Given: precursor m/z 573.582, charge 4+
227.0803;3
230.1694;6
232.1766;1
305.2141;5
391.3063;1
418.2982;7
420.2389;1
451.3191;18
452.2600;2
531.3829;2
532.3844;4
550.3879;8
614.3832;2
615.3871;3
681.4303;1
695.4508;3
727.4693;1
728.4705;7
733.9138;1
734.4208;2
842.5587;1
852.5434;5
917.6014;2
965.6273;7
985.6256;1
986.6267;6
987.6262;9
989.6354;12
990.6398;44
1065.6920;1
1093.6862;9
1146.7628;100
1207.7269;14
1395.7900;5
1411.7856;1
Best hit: [TMTpro]-DK[TMTpro]LQNMGAQM[Oxidation]VK[TMTpro] (toss-up); [TMTpro]-DK[TMTpro]LQNM[Oxidation]GAQMVK[TMTpro] (long shot)
Peak assignments for the leading candidate:
m/z 451.3191: y(1)
m/z 1207.7269: b(5)
m/z 1093.6862: b(4)
m/z 550.3879: y(2)
m/z 965.6273: b(3)
m/z 852.5434: b(2)
m/z 1395.7900: b(7)
m/z 305.2141: tag ion
m/z 734.4208: b(8)²⁺+i
m/z 1065.6920: a(4)
m/z 733.9138: b(8)²⁺
m/z 420.2389: b(1)

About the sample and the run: The proteins had been digested by trypsin. MS/MS acquired on Orbitrap Exploris 480. Charge deconvolution was applied to those fragments whose charge was readable.